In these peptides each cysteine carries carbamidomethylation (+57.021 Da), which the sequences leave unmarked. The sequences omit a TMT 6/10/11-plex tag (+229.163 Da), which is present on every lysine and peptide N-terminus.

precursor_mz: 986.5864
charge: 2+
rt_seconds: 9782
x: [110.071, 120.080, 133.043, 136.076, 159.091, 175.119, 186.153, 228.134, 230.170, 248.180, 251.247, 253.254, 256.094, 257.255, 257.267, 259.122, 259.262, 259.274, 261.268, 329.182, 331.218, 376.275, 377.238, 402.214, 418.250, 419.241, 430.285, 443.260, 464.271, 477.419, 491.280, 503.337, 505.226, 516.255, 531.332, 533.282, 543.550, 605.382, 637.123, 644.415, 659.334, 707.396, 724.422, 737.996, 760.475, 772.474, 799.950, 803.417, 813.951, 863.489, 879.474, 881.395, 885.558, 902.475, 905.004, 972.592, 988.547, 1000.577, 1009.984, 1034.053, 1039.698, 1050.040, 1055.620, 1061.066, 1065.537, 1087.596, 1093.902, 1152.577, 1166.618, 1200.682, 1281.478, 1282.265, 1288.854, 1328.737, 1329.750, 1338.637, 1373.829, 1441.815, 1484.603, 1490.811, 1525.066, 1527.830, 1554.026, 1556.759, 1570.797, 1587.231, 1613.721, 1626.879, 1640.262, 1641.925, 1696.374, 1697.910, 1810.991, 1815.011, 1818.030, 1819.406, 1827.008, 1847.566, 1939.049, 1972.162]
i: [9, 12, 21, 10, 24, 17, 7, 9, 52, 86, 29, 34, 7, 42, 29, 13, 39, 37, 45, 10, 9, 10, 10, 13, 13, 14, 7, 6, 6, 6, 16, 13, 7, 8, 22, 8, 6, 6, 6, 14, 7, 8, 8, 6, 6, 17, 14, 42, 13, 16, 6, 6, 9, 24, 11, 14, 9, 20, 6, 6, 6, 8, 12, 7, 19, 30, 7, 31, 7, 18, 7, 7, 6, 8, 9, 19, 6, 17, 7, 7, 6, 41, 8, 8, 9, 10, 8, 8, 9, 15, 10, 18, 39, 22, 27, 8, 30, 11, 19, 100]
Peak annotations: 175.119 (y_1), 1000.577 (y_10), 1087.596 (y_11), 1200.682 (y_12), 1328.737 (y_13), 1441.815 (y_14), 1641.925 (y_16), 331.218 (b_1), 418.250 (b_2), 531.332 (b_3), 644.415 (b_4), 772.474 (b_5), 885.558 (b_6), 972.592 (b_7), 443.260 (y_9-H2O(2+)), 503.337 (a_3), 1972.162 (prec), 230.170 (whole tag), 1329.750 (y_13 13C)
Sequence: TSIIQLSPASVLSVTAR
Match probability: 90%
Next best: none close
Mods: only the fixed ones
Calculated monoisotopic mass: 1971.1567 Da
Backbone bonds with an ion: 8 of 16
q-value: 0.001
Protein's organism: Mytilus galloprovincialis

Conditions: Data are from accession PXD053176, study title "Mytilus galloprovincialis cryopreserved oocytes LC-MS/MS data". The sample under study is from Mytilus galloprovincialis. Experimental condition: material: oocytes; multiplexed conditions: seawater control, DMSO 1.5 M, ethylene glycol 1.5 M, each cryoprotectant with flash freezing or monitored slow freezing; fraction: 8. Enzyme: trypsin. The instrument in this experiment was LTQ Orbitrap Elite.